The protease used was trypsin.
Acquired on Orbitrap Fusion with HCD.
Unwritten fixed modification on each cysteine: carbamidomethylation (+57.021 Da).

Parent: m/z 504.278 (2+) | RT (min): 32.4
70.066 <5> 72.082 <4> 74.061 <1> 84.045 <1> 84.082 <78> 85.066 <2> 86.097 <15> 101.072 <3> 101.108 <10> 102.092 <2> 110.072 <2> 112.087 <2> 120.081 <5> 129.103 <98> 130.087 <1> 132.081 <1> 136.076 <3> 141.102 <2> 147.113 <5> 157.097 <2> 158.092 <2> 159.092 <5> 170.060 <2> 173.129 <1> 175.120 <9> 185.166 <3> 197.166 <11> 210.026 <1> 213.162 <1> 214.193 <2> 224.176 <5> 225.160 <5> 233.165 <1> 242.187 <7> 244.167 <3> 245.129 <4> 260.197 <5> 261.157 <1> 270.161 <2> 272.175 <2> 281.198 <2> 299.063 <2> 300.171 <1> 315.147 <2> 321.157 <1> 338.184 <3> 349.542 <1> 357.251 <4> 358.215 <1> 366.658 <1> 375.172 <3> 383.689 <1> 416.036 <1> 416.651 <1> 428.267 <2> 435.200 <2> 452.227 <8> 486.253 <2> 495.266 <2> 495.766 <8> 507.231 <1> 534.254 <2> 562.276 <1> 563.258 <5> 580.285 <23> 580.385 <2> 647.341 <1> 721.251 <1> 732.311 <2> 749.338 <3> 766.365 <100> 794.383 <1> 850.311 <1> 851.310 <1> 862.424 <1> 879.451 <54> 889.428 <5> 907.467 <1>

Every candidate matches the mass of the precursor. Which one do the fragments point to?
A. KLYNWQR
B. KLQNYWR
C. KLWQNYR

Chosen: C (KLWQNYR).

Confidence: firm, 99%
Ion assignments: 84.045 = imm Q-NH3, 84.082 = imm K-NH3, 86.097 = imm L/I, 101.072 = imm Q, 101.108 = a1, 112.087 = imm R-NH3, 136.076 = imm Y, 158.092 = y1-NH3, 159.092 = imm W, 175.120 = y1, 214.193 = a2, 224.176 = b2-H2O, 225.160 = b2-NH3, 242.187 = b2, 272.175 = int(LW-CO), 300.171 = int(LW), 315.147 = int(WQ), 321.157 = y2-NH3, 338.184 = y2, 375.172 = y5-NH3++, 383.689 = y5++, 428.267 = b3, 435.200 = y3-NH3, 452.227 = y3, 495.766 = precursor-NH3++, 562.276 = y4-H2O, 563.258 = y4-NH3, 580.285 = y4, 749.338 = y5-NH3, 766.365 = y5, 862.424 = y6-NH3, 879.451 = y6